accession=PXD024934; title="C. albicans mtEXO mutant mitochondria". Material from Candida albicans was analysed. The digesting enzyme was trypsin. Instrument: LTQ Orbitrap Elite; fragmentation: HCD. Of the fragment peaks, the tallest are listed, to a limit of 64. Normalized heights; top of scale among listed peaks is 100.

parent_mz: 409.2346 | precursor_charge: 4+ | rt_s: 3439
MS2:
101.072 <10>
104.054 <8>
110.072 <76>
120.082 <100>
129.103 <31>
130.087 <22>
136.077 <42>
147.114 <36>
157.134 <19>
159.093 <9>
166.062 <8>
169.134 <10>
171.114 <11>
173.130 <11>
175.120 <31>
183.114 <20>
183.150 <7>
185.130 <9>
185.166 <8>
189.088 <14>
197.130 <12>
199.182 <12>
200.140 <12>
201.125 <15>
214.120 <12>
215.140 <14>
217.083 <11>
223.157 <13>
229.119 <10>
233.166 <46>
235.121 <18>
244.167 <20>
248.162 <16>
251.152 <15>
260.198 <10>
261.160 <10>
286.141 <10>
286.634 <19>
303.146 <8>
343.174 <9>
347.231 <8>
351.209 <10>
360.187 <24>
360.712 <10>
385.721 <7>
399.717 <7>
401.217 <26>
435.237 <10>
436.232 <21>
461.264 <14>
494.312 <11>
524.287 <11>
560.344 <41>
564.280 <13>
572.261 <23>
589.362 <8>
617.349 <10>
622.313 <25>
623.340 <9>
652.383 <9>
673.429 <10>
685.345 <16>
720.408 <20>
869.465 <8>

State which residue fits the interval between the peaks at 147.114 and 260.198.
The gap equals 113.084 and corresponds to leucine or isoleucine (L/I), which has a residue mass of 113.084.

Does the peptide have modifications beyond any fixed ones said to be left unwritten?
Negative.

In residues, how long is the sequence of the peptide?
Residue count: 14.

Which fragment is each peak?
147.114 y1
260.198 y2
494.312 y4
652.383 y6
229.119 b3^2
572.261 b4
286.634 b4^2
685.345 b5
343.174 b5^2
399.717 b6^2
869.465 b7
435.237 b7^2
129.103 y1-H2O
130.087 y1-NH3
303.146 b2-NH3
110.072 immonium H
136.077 immonium Y

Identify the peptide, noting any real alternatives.
YRHDLIAIASPHIK
Probability: 0.90
Runners-up: none close

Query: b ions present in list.
b3, b4, b5, b6 and b7.

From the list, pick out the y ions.
y1, y2, y4 and y6.

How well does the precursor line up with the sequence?
Error in ppm: -0.4 (calculated m/z 409.2348).